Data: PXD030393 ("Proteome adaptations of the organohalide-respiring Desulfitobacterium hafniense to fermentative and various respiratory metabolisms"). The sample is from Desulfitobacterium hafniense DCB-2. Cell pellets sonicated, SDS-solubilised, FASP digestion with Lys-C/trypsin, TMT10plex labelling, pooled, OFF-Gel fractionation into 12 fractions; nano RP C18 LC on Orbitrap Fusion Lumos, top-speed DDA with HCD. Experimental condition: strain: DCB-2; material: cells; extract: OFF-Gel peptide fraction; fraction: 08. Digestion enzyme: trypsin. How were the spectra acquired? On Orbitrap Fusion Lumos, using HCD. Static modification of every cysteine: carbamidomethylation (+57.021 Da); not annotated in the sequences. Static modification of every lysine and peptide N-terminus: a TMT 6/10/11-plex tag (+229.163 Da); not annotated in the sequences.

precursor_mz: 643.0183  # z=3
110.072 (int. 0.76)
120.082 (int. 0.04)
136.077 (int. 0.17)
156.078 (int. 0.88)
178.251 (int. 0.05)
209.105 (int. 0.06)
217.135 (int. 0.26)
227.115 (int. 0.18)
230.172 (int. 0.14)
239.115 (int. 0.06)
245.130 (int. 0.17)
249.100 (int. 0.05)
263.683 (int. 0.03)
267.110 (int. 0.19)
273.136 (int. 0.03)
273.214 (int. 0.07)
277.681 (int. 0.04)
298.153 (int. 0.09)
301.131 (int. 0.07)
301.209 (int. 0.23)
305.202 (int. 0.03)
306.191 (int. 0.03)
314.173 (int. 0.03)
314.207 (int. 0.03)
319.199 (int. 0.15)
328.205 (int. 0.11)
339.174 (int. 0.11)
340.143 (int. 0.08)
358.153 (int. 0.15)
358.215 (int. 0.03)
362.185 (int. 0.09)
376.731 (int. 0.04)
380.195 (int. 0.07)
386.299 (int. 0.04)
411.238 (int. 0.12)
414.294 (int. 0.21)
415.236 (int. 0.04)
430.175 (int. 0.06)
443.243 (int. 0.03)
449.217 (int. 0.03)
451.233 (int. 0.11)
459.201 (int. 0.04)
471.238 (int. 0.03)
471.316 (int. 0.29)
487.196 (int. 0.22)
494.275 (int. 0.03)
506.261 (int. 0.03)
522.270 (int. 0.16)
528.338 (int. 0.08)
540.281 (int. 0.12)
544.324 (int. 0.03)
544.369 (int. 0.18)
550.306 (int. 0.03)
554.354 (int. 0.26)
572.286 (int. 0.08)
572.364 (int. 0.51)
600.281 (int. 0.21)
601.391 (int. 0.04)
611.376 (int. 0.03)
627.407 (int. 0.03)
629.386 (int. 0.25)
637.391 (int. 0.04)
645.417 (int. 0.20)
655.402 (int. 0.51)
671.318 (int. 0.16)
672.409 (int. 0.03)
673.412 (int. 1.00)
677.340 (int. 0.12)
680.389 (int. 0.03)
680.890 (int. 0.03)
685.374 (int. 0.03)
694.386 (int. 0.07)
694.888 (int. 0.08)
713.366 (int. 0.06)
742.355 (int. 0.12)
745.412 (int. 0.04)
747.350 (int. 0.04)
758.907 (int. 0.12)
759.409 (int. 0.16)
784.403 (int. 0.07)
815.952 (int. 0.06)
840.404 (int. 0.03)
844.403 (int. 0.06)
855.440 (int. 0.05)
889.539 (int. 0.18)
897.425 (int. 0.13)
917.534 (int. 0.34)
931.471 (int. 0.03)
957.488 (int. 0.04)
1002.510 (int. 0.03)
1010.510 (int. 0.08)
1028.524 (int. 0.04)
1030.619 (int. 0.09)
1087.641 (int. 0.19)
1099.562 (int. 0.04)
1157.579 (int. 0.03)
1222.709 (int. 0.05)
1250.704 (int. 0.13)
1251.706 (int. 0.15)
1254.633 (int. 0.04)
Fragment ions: 156.078 [y1]; 227.115 [y2]; 298.153 [y3]; 411.238 [y4]; 540.281 [y5]; 677.340 [y6]; 339.174 [y6 2+]; 840.404 [y7]; 897.425 [y8]; 449.217 [y8 2+]; 1010.510 [y9]; 1157.579 [y10]; 1254.633 [y11]; 301.209 [b1]; 414.294 [b2]; 471.316 [b3]; 572.364 [b4]; 673.412 [b5]; 917.534 [b7]; 1030.619 [b8]; 1087.641 [b9]; 1250.704 [b10]; 694.386 [b11 2+]; 758.907 [b12 2+]; 209.105 [y2-H2O]; 522.270 [y5-H2O]; 554.354 [b4-H2O]; 655.402 [b5-H2O]; 273.214 [a1]; 386.299 [a2]; 544.369 [a4]; 645.417 [a5]; 889.539 [a7]; 1222.709 [a10]; 217.135 [internal-PF-CO]; 239.115 [internal-HE-CO]; 245.130 [internal-PF]; 249.100 [internal-HE-H2O]; 267.110 [internal-HE]; 273.136 [internal-YH-CO]; 301.131 [internal-YH]; 314.173 [internal-ELA]; 358.153 [internal-GYH]; 358.215 [internal-PFL]; 362.185 [internal-HEL-H2O]; 380.195 [internal-HEL]; 415.236 [internal-PFLG]; 430.175 [internal-YHE]; 451.233 [internal-HELA]; 471.238 [internal-LGYH]; 487.196 [internal-GYHE]; 110.072 [immonium H]; 120.082 [immonium F]; 136.077 [immonium Y]; 230.172 [cleaved tag]; 694.888 [b11 2+ M+1]; 759.409 [b12 2+ M+1]; 1251.706 [b10 M+1]
Candidate: ALGTTPFLGYHELAAH (confidence 0.99)
PTMs: only the fixed ones | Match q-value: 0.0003 | From protein: Alanine--tRNA ligase (alaS, Q24UT2) | Protein positions: 450-465 | Specificity: one end was not made by the enzyme